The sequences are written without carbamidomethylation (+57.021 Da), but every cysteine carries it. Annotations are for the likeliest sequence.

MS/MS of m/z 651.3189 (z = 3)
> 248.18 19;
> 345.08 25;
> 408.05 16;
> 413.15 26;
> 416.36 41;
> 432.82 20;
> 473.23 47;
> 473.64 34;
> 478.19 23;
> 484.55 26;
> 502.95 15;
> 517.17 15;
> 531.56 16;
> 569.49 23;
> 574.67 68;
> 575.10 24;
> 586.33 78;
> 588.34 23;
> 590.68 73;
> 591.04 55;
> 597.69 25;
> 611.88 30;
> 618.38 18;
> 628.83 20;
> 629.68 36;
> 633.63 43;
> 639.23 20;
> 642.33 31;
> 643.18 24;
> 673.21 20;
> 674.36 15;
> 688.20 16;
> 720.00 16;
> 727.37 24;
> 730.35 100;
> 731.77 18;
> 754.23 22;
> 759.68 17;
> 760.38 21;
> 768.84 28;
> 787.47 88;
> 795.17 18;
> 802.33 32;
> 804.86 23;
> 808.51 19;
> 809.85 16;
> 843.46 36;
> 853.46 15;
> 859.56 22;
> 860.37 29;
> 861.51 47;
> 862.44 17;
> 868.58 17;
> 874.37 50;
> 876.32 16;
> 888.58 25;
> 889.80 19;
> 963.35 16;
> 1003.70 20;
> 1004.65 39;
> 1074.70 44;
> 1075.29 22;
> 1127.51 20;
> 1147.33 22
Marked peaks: y2+ +TK at 248.18, y3+ +P at 345.08, y4+ +A at 416.36, y5+ +G at 473.23, y6+ +L at 586.33, y7+ +S at 673.21, y8+ +G at 730.35, y9+ +I at 843.46, y11++ +MS at 531.56, y17++ at 874.37, b6+ at 618.38, b11++ at 611.88, b15++ at 768.84, b16++ +A at 804.86
Proposed sequence: GM(ox)KPGMSWMSIGSLGAPTK
ID confidence: moderate, 70%
Also possible: GMKPGM(ox)SWMSIGSLGAPTK [very low, 20%]
Neutral mass: 1950.935 Da

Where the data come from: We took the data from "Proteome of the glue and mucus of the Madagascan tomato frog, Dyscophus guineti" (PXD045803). The sample was obtained from Dyscophus guineti. The sample: time: adult. Digestion enzyme: trypsin. Source instrument: Q Exactive. The fragment scans are low resolution (about ±0.5 m/z).